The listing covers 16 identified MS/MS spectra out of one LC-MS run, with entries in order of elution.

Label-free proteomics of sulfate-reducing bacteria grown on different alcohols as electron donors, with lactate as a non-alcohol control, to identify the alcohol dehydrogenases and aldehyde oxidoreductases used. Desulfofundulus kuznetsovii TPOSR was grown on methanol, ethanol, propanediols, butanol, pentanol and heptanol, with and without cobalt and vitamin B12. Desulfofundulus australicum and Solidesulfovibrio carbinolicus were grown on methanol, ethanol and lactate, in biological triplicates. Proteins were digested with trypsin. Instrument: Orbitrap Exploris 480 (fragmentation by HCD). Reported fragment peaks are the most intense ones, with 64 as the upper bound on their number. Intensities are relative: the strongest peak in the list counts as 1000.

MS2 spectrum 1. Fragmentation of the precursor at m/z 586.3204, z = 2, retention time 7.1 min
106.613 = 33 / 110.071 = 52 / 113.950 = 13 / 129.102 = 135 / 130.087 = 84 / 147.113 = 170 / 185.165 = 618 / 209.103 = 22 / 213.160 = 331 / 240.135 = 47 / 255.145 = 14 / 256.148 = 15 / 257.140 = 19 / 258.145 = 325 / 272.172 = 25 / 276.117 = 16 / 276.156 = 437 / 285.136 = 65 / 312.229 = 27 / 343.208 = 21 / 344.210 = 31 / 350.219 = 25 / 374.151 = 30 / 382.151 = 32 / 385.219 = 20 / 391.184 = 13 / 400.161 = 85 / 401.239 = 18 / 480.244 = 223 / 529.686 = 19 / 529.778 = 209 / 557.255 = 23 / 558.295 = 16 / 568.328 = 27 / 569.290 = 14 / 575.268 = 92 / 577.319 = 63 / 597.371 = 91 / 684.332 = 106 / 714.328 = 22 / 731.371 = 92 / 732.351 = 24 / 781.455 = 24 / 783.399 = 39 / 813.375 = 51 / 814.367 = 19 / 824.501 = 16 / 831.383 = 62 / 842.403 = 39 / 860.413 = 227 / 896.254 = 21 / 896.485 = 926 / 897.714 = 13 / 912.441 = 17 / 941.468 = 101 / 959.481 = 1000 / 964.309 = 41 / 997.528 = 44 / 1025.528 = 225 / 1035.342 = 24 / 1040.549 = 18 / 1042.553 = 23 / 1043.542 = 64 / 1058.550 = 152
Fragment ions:
147.113: y1
276.156: y2
391.184: y3
575.268: y5
731.371: y6
860.413: y7
959.481: y8
480.244: y8++
1058.550: y9
529.778: y9++
213.160: b2
312.229: b3
597.371: b5
781.455: b7
896.485: b8
1025.528: b9
129.102: y1-H2O
130.087: y1-NH3
258.145: y2-H2O
557.255: y5-H2O
842.403: y7-H2O
941.468: y8-H2O
185.165: a2
997.528: a9
577.319: p-H2O++
385.219: int. VER
Ranking:
- LVVERPSDEK, confident, 99%
Chemical formula: C50H86N14O18; Calculated mass: 1170.6245 Da; Explained intensity: 83%; Order taken from the database: P6-S7

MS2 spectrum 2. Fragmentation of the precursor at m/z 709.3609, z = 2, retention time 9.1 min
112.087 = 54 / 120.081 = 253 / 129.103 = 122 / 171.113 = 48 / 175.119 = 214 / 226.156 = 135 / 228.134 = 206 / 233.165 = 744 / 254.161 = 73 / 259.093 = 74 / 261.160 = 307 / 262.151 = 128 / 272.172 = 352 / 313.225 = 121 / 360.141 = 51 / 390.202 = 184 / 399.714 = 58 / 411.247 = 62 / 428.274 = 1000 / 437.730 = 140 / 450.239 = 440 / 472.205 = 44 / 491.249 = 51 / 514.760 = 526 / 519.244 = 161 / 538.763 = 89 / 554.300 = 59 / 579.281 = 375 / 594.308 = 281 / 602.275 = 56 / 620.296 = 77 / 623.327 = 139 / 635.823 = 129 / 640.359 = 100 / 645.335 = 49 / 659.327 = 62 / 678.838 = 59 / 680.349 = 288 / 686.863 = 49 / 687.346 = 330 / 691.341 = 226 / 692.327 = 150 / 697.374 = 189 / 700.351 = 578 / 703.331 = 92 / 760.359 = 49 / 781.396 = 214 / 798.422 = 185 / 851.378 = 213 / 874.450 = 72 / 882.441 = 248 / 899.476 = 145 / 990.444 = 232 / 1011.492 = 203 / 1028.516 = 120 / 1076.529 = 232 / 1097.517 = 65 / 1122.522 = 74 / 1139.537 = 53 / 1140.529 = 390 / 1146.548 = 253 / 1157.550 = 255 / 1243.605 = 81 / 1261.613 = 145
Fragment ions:
175.119: y1
272.172: y2
428.274: y3
640.359: y5
697.374: y6
798.422: y7
399.714: y7++
899.476: y8
450.239: y8++
1028.516: y9
514.760: y9++
1157.550: y10
579.281: y10++
635.823: y11++
261.160: b2
390.202: b3
519.244: b4
620.296: b5
990.444: b9
1146.548: b10
1243.605: b11
254.161: y2-H2O
411.247: y3-NH3
623.327: y5-NH3
680.349: y6-NH3
781.396: y7-NH3
882.441: y8-NH3
1011.492: y9-NH3
1139.537: y10-H2O
1140.529: y10-NH3
703.331: b6-H2O
760.359: b7-H2O
233.165: a2
491.249: a4
700.351: p-H2O++
259.093: int. EE
360.141: int. EET
112.087: R-NH3 immonium
120.081: F immonium
Ranking:
- FIEETTGPDRPR, confident, 99%
Chemical formula: C61H96N18O21; Calculated mass: 1416.6997 Da; Explained intensity: 74%; Order taken from the database: P8-D9

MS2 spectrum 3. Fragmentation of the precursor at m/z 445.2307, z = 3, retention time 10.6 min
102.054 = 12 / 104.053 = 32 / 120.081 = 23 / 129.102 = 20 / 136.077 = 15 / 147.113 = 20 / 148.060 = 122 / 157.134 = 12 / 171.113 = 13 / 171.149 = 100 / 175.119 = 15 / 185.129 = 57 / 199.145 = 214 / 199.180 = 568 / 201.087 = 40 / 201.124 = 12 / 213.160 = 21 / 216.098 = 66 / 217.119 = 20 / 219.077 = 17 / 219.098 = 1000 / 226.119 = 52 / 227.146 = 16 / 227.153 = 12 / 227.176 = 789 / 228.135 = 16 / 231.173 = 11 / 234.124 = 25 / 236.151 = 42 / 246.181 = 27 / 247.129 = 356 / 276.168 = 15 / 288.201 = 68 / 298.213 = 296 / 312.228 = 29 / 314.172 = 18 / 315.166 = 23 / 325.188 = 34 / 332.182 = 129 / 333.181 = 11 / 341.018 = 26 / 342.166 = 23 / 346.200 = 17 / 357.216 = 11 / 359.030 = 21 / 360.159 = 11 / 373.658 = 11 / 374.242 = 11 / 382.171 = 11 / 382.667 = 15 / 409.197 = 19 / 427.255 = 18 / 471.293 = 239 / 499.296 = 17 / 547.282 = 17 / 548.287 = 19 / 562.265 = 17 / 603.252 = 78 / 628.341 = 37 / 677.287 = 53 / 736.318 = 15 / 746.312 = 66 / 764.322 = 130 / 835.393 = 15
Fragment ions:
147.113: y1
246.181: y2
374.242: y3
471.293: y4
236.151: y4++
562.265: b4
677.287: b5
764.322: b6
382.667: b6++
129.102: y1-H2O
357.216: y3-NH3
746.312: b6-H2O
373.658: b6-H2O++
102.054: E immonium
120.081: F immonium
Ranking:
- FREEDSVPQVK, fairly confident, 90%
Chemical formula: C58H92N16O20; Calculated mass: 1332.6674 Da; Explained intensity: 13%; Order taken from the database: F1-E4

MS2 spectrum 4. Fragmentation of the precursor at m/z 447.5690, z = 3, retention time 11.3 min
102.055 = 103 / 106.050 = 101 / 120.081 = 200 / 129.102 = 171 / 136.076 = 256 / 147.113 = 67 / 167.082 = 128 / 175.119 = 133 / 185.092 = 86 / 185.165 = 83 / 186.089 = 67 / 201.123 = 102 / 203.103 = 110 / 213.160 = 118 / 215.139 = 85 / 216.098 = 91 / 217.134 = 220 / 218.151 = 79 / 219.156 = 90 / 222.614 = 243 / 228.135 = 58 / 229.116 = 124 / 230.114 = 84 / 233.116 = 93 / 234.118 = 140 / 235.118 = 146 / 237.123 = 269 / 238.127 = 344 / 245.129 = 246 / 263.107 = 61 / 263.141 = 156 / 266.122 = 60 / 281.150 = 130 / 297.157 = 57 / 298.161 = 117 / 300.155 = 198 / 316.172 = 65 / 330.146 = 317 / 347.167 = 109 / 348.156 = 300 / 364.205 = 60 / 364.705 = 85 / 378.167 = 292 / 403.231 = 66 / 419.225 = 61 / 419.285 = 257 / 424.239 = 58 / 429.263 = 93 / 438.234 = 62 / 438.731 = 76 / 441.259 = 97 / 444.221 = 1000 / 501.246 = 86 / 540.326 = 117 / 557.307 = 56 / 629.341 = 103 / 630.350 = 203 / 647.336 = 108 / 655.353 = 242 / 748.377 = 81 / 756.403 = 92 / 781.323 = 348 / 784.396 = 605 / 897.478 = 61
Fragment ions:
175.119: y1
347.167: y3
444.221: y4
222.614: y4++
557.307: y5
441.259: b5
540.326: b6
655.353: b7
784.396: b8
897.478: b9
756.403: a8
228.135: int. VGA
102.055: E immonium
Ranking:
- GRVGAVDELPGDR, confident, 99%
Chemical formula: C55H93N19O20; Calculated mass: 1339.6844 Da; Explained intensity: 29%; Order taken from the database: G1-A5, G11-D12

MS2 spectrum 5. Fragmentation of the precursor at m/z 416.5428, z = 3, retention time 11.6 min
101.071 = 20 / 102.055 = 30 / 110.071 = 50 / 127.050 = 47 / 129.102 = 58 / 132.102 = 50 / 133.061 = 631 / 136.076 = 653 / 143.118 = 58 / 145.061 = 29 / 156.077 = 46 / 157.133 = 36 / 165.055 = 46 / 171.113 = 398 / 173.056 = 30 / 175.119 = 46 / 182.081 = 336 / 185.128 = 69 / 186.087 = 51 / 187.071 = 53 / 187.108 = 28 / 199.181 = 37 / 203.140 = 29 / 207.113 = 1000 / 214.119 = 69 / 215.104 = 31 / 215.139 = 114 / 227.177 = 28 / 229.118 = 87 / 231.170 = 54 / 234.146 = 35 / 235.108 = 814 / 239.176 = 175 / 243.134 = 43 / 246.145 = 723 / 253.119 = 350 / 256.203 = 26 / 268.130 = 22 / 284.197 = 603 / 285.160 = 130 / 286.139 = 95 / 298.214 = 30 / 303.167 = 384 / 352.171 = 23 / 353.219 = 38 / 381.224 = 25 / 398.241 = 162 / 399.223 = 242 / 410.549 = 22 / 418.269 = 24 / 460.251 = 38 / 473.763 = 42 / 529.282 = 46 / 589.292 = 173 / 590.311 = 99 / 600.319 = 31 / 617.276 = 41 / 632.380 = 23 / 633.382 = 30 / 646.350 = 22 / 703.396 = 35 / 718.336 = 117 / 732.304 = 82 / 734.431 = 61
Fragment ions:
234.146: y2
418.269: y4
590.311: y6
703.396: y7
473.763: y9++
173.056: b2
129.102: y1-H2O
529.282: y10-H2O++
145.061: a2
102.055: E immonium
Ranking:
- GDEDKLGDALSK, fairly confident, 90%
Chemical formula: C51H86N14O22; Calculated mass: 1246.6041 Da; Explained intensity: 5%; Order taken from the database: G1-D2, D4-K5, G7-D8, A9-L10, S11-K12

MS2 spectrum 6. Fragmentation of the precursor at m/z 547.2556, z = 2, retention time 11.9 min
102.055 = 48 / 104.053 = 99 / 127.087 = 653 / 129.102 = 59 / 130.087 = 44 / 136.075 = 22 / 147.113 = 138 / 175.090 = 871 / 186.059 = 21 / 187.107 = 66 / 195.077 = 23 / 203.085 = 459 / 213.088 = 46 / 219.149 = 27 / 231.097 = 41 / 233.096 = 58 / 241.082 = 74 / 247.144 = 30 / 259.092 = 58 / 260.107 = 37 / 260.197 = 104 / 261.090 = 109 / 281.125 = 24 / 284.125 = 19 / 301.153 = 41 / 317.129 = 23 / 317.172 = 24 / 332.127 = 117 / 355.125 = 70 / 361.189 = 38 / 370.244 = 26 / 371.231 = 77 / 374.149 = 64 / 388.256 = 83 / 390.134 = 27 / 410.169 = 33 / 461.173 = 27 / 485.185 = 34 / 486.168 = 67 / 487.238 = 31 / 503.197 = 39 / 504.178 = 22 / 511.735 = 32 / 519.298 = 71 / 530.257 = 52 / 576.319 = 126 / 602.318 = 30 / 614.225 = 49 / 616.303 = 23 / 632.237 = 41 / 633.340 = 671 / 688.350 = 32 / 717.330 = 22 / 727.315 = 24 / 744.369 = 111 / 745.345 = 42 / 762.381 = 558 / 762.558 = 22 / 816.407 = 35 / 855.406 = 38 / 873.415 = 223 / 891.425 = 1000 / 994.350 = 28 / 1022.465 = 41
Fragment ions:
147.113: y1
260.197: y2
388.256: y3
519.298: y4
576.319: y5
633.340: y6
317.172: y6++
762.381: y7
891.425: y8
1022.465: y9
511.735: y9++
203.085: b2
332.127: b3
461.173: b4
129.102: y1-H2O
130.087: y1-NH3
370.244: y3-H2O
371.231: y3-NH3
744.369: y7-H2O
873.415: y8-H2O
175.090: a2
231.097: int. EE-CO
233.096: int. ME-CO
241.082: int. EE-H2O
259.092: int. EE
260.107: int. MQ
261.090: int. ME
317.129: int. GMQ
374.149: int. GGMQ
390.134: int. MEE
102.055: E immonium
104.053: M immonium
Ranking:
- AMEEGGMQIK, confident, 99%
Chemical formula: C44H76N12O16S2; Calculated mass: 1092.4944 Da; Explained intensity: 76%; Order taken from the database: none

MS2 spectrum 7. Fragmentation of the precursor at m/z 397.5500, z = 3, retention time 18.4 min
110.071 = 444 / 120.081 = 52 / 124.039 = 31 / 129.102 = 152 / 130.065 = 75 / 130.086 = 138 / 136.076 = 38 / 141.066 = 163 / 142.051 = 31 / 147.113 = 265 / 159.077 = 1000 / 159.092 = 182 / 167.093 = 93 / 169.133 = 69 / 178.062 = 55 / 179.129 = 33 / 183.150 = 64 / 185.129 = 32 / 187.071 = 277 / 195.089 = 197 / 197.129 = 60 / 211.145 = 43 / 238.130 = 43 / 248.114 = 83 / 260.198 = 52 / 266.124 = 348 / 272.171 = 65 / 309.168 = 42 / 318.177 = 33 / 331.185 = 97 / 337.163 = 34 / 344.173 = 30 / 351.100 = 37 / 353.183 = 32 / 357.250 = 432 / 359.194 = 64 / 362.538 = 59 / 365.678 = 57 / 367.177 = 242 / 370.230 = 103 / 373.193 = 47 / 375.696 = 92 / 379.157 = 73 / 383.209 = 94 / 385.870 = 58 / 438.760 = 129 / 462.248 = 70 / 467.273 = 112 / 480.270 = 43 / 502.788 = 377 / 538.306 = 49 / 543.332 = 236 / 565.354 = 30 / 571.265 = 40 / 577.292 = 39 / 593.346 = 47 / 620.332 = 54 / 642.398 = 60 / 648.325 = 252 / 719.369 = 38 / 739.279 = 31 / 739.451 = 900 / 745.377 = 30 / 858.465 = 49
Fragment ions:
147.113: y1
260.198: y2
357.250: y3
179.129: y3++
543.332: y4
272.171: y4++
642.398: y5
739.451: y6
370.230: y6++
438.760: y7++
467.273: y8++
502.788: y9++
538.306: y10++
187.071: b2
129.102: y1-H2O
130.086: y1-NH3
159.077: a2
167.093: int. GH-CO
169.133: int. PV-CO
183.150: int. PI-CO
195.089: int. GH
197.129: int. PV
211.145: int. PI
266.124: int. AGH
337.163: int. AAGH
383.209: int. PVW
593.346: int. PVWPI
110.071: H immonium
159.092: W immonium
Ranking:
- DAAGHPVWPIK, confident, 99%
Chemical formula: C56H83N15O14; Calculated mass: 1189.6244 Da; Explained intensity: 73%; Order taken from the database: none

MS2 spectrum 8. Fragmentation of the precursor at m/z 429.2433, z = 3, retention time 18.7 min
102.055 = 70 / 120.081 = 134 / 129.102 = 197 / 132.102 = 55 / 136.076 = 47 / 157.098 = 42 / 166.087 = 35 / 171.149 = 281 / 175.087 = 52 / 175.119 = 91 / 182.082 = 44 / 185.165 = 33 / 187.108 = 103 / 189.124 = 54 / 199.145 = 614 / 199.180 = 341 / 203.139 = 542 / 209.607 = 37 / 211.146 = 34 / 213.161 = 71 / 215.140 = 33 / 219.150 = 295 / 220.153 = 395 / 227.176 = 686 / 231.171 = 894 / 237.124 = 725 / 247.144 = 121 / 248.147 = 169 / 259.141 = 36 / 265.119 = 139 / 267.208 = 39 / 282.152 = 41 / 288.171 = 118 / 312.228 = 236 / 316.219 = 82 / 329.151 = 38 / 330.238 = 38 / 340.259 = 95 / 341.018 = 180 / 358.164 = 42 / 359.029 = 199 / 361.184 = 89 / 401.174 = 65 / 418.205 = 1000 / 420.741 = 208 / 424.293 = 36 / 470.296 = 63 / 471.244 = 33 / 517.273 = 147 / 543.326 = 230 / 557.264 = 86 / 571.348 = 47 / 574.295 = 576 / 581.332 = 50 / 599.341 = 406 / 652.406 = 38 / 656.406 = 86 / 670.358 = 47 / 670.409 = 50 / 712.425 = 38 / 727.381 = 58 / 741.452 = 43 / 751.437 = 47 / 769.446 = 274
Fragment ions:
175.119: y1
517.273: y5
259.141: y5++
574.295: y6
470.296: b4
599.341: b5
712.425: b6
769.446: b7
557.264: y6-NH3
670.358: y7-NH3
581.332: b5-H2O
751.437: b7-H2O
571.348: a5
741.452: a7
102.055: E immonium
Ranking:
- KLLDEIGLGGDR, fairly confident, 90%
Chemical formula: C55H96N16O19; Calculated mass: 1284.7038 Da; Explained intensity: 18%; Order taken from the database: K1-D4, L8-D11

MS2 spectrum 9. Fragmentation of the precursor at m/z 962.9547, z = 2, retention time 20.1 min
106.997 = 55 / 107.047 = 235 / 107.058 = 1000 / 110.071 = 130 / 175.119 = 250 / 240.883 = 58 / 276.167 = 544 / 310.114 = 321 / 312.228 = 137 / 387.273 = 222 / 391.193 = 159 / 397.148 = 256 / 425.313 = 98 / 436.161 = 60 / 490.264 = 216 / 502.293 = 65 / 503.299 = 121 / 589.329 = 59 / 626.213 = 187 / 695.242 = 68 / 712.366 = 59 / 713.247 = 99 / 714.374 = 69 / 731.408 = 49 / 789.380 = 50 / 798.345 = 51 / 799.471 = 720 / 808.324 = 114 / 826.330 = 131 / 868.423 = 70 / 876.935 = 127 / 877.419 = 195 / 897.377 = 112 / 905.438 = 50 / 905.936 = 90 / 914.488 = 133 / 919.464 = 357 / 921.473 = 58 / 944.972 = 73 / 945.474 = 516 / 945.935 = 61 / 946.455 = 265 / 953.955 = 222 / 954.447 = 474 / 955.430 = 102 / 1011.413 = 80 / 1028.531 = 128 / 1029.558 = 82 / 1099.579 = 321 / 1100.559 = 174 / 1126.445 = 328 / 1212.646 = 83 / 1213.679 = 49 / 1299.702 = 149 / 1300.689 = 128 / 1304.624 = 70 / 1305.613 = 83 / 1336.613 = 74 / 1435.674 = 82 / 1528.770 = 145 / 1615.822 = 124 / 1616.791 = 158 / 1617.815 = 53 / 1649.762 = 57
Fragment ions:
175.119: y1
276.167: y2
391.193: y3
490.264: y4
589.329: y5
799.471: y7
914.488: y8
1028.531: y9
1099.579: y10
1212.646: y11
1299.702: y12
1528.770: y15
1615.822: y16
876.935: y17++
905.438: y18++
310.114: b3
397.148: b4
626.213: b7
713.247: b8
826.330: b9
897.377: b10
1011.413: b11
1126.445: b12
1649.762: b17
868.423: y17-NH3++
436.161: b5-H2O
695.242: b8-H2O
808.324: b9-H2O
953.955: p-H2O++
954.447: p-NH3++
312.228: int. LVV
110.071: H immonium
905.936: y18++ isotope
Ranking:
- DGHSGGDSIANDPLVVDTR, confident, 99%
Chemical formula: C78H125N25O32; Calculated mass: 1923.8922 Da; Explained intensity: 57%; Order taken from the database: G5-D7, P13-L14

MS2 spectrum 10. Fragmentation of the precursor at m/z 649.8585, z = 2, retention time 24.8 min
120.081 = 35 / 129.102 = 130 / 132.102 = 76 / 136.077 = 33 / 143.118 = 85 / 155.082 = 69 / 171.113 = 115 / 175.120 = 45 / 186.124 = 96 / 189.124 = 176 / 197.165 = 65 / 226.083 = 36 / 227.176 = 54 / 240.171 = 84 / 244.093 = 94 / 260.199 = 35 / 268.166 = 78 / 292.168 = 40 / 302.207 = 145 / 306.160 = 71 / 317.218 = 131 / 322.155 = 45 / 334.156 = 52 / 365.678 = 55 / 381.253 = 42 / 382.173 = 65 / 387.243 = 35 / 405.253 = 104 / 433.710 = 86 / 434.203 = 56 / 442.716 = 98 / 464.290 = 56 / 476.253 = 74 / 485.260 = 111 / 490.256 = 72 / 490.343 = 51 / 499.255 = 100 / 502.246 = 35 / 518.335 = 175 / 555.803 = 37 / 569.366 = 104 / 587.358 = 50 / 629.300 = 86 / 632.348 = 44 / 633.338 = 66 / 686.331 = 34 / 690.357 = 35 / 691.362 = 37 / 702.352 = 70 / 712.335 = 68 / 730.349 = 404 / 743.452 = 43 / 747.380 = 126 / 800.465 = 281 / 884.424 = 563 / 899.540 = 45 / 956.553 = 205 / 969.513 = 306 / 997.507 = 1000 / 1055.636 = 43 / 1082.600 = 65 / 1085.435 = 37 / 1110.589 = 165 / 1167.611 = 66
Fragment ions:
175.120: y1
587.358: y5
743.452: y7
800.465: y8
899.540: y9
956.553: y10
1055.636: y11
244.093: b2
499.255: b5
226.083: b2-H2O
382.173: b4-H2O
Ranking:
- ENVGVGGVLLADR, fairly confident, 90%
Chemical formula: C55H95N17O19; Calculated mass: 1297.6990 Da; Explained intensity: 14%; Order taken from the database: E1-N2, G7-V8, L9-D12

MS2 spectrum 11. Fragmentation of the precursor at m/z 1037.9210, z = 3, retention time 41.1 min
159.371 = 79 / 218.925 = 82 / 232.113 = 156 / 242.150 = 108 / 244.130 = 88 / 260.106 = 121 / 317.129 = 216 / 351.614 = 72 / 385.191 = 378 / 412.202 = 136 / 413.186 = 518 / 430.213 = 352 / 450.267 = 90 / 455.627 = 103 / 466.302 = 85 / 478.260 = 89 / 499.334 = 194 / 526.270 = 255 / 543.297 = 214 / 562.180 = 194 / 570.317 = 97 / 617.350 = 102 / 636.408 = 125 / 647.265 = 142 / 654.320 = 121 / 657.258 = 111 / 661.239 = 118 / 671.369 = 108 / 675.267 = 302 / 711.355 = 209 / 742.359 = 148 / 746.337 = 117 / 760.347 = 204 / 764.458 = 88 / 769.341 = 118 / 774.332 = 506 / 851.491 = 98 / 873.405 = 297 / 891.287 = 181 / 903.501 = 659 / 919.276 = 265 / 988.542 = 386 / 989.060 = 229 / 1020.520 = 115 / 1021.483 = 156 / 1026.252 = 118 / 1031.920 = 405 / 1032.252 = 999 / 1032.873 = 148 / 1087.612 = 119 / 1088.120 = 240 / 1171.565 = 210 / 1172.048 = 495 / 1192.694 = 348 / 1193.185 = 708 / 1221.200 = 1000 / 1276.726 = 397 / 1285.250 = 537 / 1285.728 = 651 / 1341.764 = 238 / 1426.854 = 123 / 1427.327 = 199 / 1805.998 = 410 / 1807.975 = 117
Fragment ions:
499.334: y4
1805.998: y16
903.501: y16++
988.542: y18++
1087.612: y20++
1192.694: y22++
1221.200: y23++
1285.250: y24++
1341.764: y25++
260.106: b2
317.129: b3
430.213: b4
543.297: b5
1276.726: y24-NH3++
412.202: b4-H2O
413.186: b4-NH3
526.270: b5-NH3
654.320: b6-NH3
711.355: b7-NH3
232.113: a2
1031.920: p-H2O+++
1032.252: p-NH3+++
242.150: int. LQ
466.302: int. PIVVG
1088.120: y20++ isotope
1193.185: y22++ isotope
Ranking:
- QMGLLQGPIVVGIPISATGKNIYFDRPVK, fairly confident, 90%
Chemical formula: C143H235N37O38S; Calculated mass: 3110.7314 Da; Explained intensity: 57%; Order taken from the database: Q1-M2, P8-I9, G12-I13, P14-D25, R26-K29

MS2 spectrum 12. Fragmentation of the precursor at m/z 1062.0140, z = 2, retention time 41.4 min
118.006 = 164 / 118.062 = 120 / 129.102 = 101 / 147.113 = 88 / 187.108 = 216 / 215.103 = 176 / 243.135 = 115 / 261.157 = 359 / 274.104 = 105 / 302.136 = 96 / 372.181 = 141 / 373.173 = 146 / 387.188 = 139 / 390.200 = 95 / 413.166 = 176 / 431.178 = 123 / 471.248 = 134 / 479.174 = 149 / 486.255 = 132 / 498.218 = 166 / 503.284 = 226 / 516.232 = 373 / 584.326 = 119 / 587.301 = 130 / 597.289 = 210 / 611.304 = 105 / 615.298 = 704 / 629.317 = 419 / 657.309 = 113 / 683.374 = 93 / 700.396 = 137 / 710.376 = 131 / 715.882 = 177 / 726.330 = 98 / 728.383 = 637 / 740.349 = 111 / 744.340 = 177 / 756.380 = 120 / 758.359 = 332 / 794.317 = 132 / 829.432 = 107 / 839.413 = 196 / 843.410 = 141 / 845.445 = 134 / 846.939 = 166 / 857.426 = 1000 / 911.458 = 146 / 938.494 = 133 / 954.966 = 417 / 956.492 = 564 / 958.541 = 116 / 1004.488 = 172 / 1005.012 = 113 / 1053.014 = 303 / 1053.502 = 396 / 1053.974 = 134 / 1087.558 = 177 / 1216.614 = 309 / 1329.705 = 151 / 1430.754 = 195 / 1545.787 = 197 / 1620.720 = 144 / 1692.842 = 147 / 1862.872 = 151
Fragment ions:
147.113: y1
261.157: y2
390.200: y3
503.284: y4
845.445: y7
958.541: y8
1087.558: y9
1216.614: y10
1329.705: y11
1430.754: y12
715.882: y12++
1545.787: y13
1692.842: y14
846.939: y14++
911.458: y15++
954.966: y16++
1004.488: y17++
215.103: b2
302.136: b3
431.178: b4
794.317: b7
1620.720: b14
1862.872: b16
129.102: y1-H2O
372.181: y3-H2O
373.173: y3-NH3
486.255: y4-NH3
413.166: b4-H2O
744.340: b13-H2O++
187.108: a2
1053.014: p-H2O++
1053.502: p-NH3++
243.135: int. LE
Ranking:
- DVSEFDTLEELRADLENK, confident, 99%
Chemical formula: C90H143N23O36; Calculated mass: 2122.0066 Da; Explained intensity: 45%; Order taken from the database: R12-D14

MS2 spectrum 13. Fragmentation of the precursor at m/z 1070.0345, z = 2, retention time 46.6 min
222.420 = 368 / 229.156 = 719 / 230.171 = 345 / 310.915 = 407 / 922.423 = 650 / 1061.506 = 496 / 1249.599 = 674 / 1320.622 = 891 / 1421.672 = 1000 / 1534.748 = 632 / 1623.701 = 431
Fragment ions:
922.423: y8
1249.599: y11
1320.622: y12
1421.672: y13
1534.748: y14
1061.506: p-NH3++
Ranking:
- AKFEELTADLVEMTMGPTR, fairly confident, 90%
Chemical formula: C92H151N23O31S2; Calculated mass: 2138.0388 Da; Explained intensity: 66%; Order taken from the database: A1-E5, D9-V11, E12-R19

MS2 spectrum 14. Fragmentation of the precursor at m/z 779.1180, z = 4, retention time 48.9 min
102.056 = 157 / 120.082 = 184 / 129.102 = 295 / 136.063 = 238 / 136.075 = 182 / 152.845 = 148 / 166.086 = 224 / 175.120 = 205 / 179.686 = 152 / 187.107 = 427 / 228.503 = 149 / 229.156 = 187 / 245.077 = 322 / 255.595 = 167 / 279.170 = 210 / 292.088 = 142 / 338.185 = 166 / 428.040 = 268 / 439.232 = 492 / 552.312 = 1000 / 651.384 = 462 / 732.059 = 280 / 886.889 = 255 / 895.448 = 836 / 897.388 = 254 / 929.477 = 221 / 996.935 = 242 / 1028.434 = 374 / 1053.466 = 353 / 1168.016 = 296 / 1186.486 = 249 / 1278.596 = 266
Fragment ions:
175.120: y1
338.185: y2
439.232: y3
552.312: y4
651.384: y5
895.448: y7
897.388: b7
1028.434: b8
1186.486: b10
886.889: b15++
996.935: b17++
1053.466: b18++
245.077: int. DE
102.056: E immonium
120.082: F immonium
136.075: Y immonium
Ranking:
- DTDRDFFMSAEEAKEYGIIDEVLTYR, fairly confident, 90%
Chemical formula: C137H205N33O48S; Calculated mass: 3112.4335 Da; Explained intensity: 61%; Order taken from the database: D1-F7, S9-A10, E11-E15, Y16-G17, D20-E21

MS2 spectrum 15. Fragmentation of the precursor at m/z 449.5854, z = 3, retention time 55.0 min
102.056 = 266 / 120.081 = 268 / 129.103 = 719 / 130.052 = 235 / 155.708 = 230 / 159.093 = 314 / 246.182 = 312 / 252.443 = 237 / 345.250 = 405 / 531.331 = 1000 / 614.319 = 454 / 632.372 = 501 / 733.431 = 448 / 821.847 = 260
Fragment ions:
246.182: y2
345.250: y3
531.331: y4
632.372: y5
733.431: y6
614.319: b6
129.103: y1-H2O
102.056: E immonium
159.093: W immonium
Ranking:
- LKGEGETTWVVK, fairly confident, 90%
Chemical formula: C61H99N15O19; Calculated mass: 1345.7242 Da; Explained intensity: 78%; Order taken from the database: L1-E6, V11-K12

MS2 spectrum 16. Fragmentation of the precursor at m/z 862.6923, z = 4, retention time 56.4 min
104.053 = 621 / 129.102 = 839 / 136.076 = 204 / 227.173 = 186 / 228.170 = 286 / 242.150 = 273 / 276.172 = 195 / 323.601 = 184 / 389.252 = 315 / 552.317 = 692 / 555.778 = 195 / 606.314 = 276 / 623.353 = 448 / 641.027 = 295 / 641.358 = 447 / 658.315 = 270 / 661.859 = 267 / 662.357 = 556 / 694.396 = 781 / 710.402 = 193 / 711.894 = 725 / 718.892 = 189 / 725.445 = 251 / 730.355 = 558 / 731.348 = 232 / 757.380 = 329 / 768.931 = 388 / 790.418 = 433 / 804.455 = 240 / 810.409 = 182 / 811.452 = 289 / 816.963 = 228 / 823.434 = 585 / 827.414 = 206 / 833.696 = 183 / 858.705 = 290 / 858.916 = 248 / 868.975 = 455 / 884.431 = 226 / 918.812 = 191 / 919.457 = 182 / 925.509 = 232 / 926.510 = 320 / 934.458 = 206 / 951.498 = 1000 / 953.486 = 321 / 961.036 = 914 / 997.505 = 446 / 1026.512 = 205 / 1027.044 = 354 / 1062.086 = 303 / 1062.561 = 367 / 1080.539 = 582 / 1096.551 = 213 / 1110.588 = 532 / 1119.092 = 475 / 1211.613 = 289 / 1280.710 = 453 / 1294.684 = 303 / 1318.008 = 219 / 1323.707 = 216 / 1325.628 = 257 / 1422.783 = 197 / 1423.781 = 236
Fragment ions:
276.172: y2
389.252: y3
552.317: y4
623.353: y5
694.396: y6
823.434: y7
951.498: y8
1080.539: y9
1325.628: y11
730.355: b7
827.414: b8
884.431: b9
997.505: b10
1110.588: b11
1280.710: b13
768.931: b16++
804.455: b17++
868.975: b18++
925.509: b19++
961.036: b20++
641.027: b20+++
1062.086: b22++
1119.092: b23++
918.812: b27+++
934.458: y8-NH3
104.053: M immonium
136.076: Y immonium
641.358: b20+++ isotope
Ranking:
- RAGTENTPGIIGLGKAAELAMANMEQEAAYLTR, confident, 99%
Chemical formula: C146H243N43O49S2; Calculated mass: 3446.7286 Da; Explained intensity: 54%; Order taken from the database: R1-T7, G12-L13, G14-A16, M21-A22, T32-R33